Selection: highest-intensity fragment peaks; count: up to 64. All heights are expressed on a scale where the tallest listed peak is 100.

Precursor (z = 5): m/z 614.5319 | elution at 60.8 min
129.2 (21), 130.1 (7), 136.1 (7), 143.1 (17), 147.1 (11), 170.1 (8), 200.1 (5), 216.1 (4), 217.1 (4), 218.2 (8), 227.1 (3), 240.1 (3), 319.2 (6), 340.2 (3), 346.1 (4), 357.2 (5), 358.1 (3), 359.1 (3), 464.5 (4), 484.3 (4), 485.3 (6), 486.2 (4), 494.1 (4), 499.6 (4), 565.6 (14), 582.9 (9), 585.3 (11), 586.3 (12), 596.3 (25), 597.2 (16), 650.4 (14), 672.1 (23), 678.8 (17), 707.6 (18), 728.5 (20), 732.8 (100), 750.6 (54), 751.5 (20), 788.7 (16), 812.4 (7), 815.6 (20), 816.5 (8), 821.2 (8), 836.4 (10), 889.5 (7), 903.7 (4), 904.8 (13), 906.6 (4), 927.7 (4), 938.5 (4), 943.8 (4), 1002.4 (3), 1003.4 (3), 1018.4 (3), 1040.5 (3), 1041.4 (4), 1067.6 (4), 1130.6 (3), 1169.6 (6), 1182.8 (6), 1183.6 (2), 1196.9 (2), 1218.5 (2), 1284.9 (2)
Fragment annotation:
- 129.2: y1-H2O
- 143.1: b2
- 147.1: y1
- 200.1: y2-H2O
- 218.2: y2
- 319.2: y3
- 340.2: b4-H2O
- 672.1: y12 2+
- 707.6: y13 2+
- 750.6: y14 2+
- 815.6: y15 2+
- 836.4: b23 3+
- 904.8: y24 3+
- 1130.6: y10
- 1196.9: b22 2+
Interpretation: AASQDHVRGFLEKESAIVSRPLNPFTAK, very strong, 99%
PTMs: none; Elemental formula: C136H218N40O41; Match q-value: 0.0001; Neutral mass: 3067.623 Da; Stretches of unproven order: S3-Q4, D5-K13, I17-V18, S19-L22, P24-F25

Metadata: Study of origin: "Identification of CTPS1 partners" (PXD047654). The sample material stems from Homo sapiens. Conditions of this sample: strain: HEK293T; material: cells; extract: GFP-Trap immunoprecipitate, on-bead tryptic digest. Proteolysis was carried out with trypsin. Setup: Orbitrap Fusion, HCD. Low-resolution MS/MS; allow 0.5 m/z on fragment masses.